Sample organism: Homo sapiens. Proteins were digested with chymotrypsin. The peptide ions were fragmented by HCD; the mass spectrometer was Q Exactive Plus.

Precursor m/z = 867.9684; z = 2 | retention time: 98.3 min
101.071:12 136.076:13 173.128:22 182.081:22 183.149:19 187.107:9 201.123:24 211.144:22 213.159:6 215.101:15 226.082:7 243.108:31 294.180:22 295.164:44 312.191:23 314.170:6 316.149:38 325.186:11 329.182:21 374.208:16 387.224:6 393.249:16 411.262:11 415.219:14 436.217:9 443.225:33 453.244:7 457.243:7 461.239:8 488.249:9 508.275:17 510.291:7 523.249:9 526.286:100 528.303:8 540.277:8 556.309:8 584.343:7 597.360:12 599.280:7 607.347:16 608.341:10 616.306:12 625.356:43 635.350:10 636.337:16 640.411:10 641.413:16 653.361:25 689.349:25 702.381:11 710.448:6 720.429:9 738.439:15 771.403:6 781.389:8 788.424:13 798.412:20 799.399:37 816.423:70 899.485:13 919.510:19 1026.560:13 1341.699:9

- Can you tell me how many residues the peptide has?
  Peptide length = 15 residues.

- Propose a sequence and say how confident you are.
  SIQNPLYPITVDVLY
Posterior probability: 0.99
Alternatives: -

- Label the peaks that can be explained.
  182.081: y1
295.164: y2
919.510: y8
201.123: b2
329.182: b3
443.225: b4
540.277: b5
653.361: b6
816.423: b7
1026.560: b9
1341.699: b12
523.249: b5-NH3
635.350: b6-H2O
636.337: b6-NH3
798.412: b7-H2O
799.399: b7-NH3
173.128: a2
788.424: a7
294.180: internal-PIT-H2O
312.191: internal-PIT
314.170: internal-VDV
316.149: internal-TVD
325.186: internal-NPL
374.208: internal-PLY
411.262: internal-PITV
415.219: internal-TVDV
453.244: internal-IQNP
488.249: internal-NPLY
526.286: internal-PITVD
584.343: internal-PLYPI
625.356: internal-PITVDV
101.071: immonium Q
136.076: immonium Y

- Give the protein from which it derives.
  Heterogeneous nuclear ribonucleoprotein L-like (HNRNPLL, Q8WVV9), residues 172 to 186.

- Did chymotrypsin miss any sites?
  Missed cleavages: 2; C-terminal to L6 and L14.

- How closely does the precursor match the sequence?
  m/z calculated: 867.9693. Resulting error: -1.0 ppm.